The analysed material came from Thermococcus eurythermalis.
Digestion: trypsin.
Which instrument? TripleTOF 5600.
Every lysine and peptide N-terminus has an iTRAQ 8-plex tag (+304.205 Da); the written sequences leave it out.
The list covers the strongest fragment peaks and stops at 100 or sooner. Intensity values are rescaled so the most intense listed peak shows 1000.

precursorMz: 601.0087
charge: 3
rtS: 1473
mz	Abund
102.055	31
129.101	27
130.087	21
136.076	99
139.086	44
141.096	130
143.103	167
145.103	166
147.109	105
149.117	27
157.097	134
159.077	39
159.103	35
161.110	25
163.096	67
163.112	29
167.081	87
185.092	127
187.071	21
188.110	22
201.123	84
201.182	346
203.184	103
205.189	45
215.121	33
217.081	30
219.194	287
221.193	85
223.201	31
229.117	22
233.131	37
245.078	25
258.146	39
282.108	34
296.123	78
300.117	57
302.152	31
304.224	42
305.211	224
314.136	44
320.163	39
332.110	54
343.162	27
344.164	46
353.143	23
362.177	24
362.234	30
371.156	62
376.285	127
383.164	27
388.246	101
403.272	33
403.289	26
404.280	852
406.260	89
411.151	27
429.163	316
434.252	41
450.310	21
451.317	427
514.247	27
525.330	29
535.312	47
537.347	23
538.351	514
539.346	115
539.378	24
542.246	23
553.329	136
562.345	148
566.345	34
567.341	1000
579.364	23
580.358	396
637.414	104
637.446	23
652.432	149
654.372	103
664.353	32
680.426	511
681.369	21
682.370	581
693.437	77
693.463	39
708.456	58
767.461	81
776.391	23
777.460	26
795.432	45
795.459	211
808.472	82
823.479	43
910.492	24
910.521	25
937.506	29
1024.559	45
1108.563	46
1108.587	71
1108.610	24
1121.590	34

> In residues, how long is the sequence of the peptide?
10 residues.

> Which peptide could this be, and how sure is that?
  VYIPSEDIEK: 0.99

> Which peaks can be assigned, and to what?
b2 at 567.341; b1 at 404.280; b3 at 680.426; y1 at 451.317; y2 at 580.358; int. PSED at 429.163; intact tag at 305.211; a3 at 652.432; y2-H2O at 562.345; a1 at 376.285; a2 at 539.346; immonium Y at 136.076; y4 at 808.472; int. PSE-H2O at 296.123; y3 at 693.437; b7 at 1108.587; int. SED at 332.110; y6 at 1024.559; int. PSE at 314.136; y7 at 1121.590; immonium E at 102.055; y5 at 937.506; int. PSEDI at 542.246

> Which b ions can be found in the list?
b1, b2, b3 and b7.